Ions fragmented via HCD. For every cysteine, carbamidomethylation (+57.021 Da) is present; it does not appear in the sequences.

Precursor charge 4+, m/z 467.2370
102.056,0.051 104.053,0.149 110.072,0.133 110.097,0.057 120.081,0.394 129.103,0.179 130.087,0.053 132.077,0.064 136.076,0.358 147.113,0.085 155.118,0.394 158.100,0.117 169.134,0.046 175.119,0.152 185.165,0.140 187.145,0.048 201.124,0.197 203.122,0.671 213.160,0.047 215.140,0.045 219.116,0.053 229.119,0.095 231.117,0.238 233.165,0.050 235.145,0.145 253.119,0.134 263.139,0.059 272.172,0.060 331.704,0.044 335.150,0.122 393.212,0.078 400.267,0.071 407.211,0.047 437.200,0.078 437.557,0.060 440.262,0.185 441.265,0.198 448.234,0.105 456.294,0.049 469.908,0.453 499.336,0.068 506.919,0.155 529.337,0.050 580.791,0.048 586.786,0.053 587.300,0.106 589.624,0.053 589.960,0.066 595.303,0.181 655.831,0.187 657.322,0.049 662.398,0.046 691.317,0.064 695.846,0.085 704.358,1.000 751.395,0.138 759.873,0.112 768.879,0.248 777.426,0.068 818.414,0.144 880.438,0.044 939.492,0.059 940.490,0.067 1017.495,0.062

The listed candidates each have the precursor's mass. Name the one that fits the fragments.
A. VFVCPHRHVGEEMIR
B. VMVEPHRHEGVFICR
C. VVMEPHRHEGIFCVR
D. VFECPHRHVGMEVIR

Chosen: B (VMVEPHRHEGVFICR).

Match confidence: confident, 99%
Explained peaks: y_1 (175.12), y_2 (335.15), y_3 (448.23), y_4 (595.30), y_6 (751.40), y_7 (880.44), y_8 (1017.50), y_9(2+) (587.30), y_10(2+) (655.83), y_10(3+) (437.56), y_11(2+) (704.36), y_11(3+) (469.91), y_12(2+) (768.88), y_13(2+) (818.41), y_14(3+) (589.62), b_2 (231.12), b_10(2+) (586.79), y_11-NH3(2+) (695.85), y_12-H2O(2+) (759.87), a_2 (203.12), internal-VE-CO (201.12), internal-VE (229.12), internal-PHRHE (657.32), imm(E) (102.06), imm(M) (104.05), imm(H) (110.07), imm(F) (120.08), y_14(3+) isotope (589.96)
Probably co-isolated: NQGYYDYVKPR/3 at m/z 468.23, with y_2 (272.17), y_3 (400.27), y_4 (499.34), y_5 (662.40), y_6 (777.43), y_7 (940.49)